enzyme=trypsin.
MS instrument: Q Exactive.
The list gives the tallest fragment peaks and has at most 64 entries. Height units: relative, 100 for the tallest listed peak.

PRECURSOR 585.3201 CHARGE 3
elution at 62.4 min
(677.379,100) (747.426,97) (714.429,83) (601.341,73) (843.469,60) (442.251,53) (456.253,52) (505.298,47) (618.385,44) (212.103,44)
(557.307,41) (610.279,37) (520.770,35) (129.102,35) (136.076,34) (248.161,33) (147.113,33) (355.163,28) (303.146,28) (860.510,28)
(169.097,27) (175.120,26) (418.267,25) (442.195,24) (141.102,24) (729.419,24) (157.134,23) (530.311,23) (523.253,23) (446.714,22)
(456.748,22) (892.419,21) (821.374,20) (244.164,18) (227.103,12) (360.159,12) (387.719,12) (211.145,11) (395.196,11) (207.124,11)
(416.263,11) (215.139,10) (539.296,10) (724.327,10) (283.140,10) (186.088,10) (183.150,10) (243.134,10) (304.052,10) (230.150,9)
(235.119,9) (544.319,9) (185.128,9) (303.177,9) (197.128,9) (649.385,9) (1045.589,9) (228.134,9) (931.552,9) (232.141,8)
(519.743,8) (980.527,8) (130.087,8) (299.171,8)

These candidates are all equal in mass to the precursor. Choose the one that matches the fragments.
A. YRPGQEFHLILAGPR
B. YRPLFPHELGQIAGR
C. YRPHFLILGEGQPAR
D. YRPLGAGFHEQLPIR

The answer is B, YRPLFPHELGQIAGR.

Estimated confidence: confident
What each peak is:
immonium Y: 136.076
y1: 175.120
y2: 232.141
internal LGQ: 299.171
b2-NH3: 303.146
y3: 303.177
b6++: 387.719
y4: 416.263
b7++: 456.253
b8++: 520.770
b4: 530.311
y10++: 539.296
y5: 544.319
y6: 601.341
a5: 649.385
b5: 677.379
y7: 714.429
y8: 843.469
y9: 980.527
Further peaks fit a co-eluting peptide: PAPEQSPNAIEISGLTK (3+, m/z 584.64): y1 147.113, b2 169.097, y2 248.161, b4 395.196, y4 418.267, y5 505.298, b5 523.253, y6 618.385, y7 747.426, y8 860.510, b9 892.419, y9 931.552, y10 1045.589